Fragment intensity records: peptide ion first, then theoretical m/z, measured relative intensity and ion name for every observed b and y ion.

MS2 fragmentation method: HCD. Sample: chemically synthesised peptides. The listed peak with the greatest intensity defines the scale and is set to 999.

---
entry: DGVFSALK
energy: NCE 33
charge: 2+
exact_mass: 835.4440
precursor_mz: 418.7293
peak_mz: [147.113, 173.056, 260.197, 272.124, 283.171, 331.234, 418.266, 565.334, 664.403, 721.424]
I: [984, 239, 478, 121, 59, 297, 687, 999, 79, 65]
annotation: ["y1", "b2", "y2", "b3", "y5²⁺", "y3", "y4", "y5", "y6", "y7"]

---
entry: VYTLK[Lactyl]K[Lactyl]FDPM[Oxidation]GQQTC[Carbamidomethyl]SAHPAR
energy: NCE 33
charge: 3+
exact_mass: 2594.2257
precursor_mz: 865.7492
peak_mz: [175.119, 263.139, 343.209, 364.187, 480.268, 638.337]
I: [414, 336, 999, 231, 227, 98]
annotation: ["y1", "b2", "y3", "b3", "y4", "y6"]

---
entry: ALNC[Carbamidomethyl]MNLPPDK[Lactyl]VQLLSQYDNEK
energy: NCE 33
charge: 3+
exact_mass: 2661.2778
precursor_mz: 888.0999
peak_mz: [147.113, 185.128, 299.171, 390.198, 505.225, 668.289, 796.347, 817.370, 883.379, 923.465, 996.463, 1109.547, 1237.606]
I: [633, 173, 183, 299, 245, 459, 214, 483, 964, 999, 739, 692, 485]
annotation: ["y1", "b2", "b3", "y3", "y4", "y5", "y6", "b7", "y7", "y15²⁺", "y8", "y9", "y10"]

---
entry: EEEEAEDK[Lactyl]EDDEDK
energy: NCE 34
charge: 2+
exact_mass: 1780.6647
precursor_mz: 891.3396
peak_mz: [147.113, 259.092, 262.140, 388.135, 391.182, 506.209, 621.236, 750.279, 950.395, 1065.422, 1194.464, 1265.502, 1394.544, 1523.587]
I: [167, 999, 191, 112, 201, 379, 504, 469, 531, 599, 647, 681, 221, 136]
annotation: ["y1", "b2", "y2", "b3", "y3", "y4", "y5", "y6", "y7", "y8", "y9", "y10", "y11", "y12"]

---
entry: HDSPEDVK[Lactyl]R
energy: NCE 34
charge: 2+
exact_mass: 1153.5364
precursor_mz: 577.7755
peak_mz: [175.119, 253.093, 340.125, 341.127, 375.235, 408.217, 451.733, 474.303, 566.221, 589.330, 681.247, 718.373, 780.316, 815.426, 902.458, 980.432, 1017.485]
I: [130, 886, 199, 19, 25, 37, 8, 235, 11, 91, 55, 39, 28, 571, 999, 11, 724]
annotation: ["y1", "b2", "b3", "b6²⁺", "y2", "y6²⁺", "y7²⁺", "y3", "b5", "y4", "b6", "y5", "b7", "y6", "y7", "b8", "y8"]

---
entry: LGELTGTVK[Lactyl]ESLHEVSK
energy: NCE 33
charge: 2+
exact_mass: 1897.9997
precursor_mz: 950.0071
peak_mz: [147.113, 171.113, 234.145, 300.155, 333.213, 413.239, 462.256, 514.287, 571.309, 599.315, 614.333, 672.356, 693.367, 712.399, 743.891, 799.431, 800.433, 893.465, 928.473, 1128.589, 1227.658, 1328.706, 1385.727, 1486.775, 1566.801, 1599.859]
I: [154, 380, 219, 999, 228, 217, 177, 89, 33, 370, 36, 49, 45, 118, 73, 320, 171, 48, 257, 613, 330, 189, 650, 410, 44, 47]
annotation: ["y1", "b2", "y2", "b3", "y3", "b4", "y4", "b5", "b6", "y5", "y10²⁺", "b7", "y12²⁺", "y6", "y13²⁺", "y7", "y14²⁺", "y16²⁺", "y8", "y9", "y10", "y11", "y12", "y13", "b14", "y14"]